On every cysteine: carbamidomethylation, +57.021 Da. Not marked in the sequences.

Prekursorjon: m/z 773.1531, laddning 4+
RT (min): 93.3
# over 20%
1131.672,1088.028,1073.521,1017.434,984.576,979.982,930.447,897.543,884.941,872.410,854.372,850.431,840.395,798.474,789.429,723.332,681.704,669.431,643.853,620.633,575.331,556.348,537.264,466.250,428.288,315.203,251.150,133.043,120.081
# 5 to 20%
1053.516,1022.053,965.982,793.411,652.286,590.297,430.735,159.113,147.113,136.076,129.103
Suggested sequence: HLGPGLVDAAQARPSDNCVFSVELQLPAK, probability 0.99
Elemental formula: C135H217N39O42S; Precursor error: +2.2 ppm; Bonds covered: 18 of 28; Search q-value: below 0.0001; Residues whose order the peaks leave open: H1-L2, G3-L6, V7-D8, Q11-R13, P14-D16, P27-A28
Explained peaks: y3 (315.203); F immonium (120.081); b18++ (930.447); y7 (798.474); b19++ (979.982); y9 (984.576); b13++ (643.853); y6 (669.431); b2 (251.150); y4 (428.288); b17++ (850.431); y8 (897.543); b18+++ (620.633); b6 (575.331); b21-H2O++ (1088.028); b10++ (466.250); y5 (556.348); C(cam) immonium (133.043); b8 (789.429); b20++ (1053.516); b16++ (793.411); y1 (147.113); b9++ (430.735); y1-H2O (129.103)
Apparently also in the isolation window: FPNRLNMEAINYMAADGDFK, 3+, precursor 773.03. Ions: y7 (723.332); y8 (854.372); y9 (1017.434); b9 (1073.521)

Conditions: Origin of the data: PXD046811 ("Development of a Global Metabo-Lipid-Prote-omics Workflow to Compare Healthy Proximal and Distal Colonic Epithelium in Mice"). Taxonomy: Mus musculus. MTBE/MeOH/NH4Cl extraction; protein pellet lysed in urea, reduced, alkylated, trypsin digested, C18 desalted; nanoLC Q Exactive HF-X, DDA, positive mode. The digestion used trypsin. Instrument used: Q Exactive HF-X. Fragmentation used: HCD.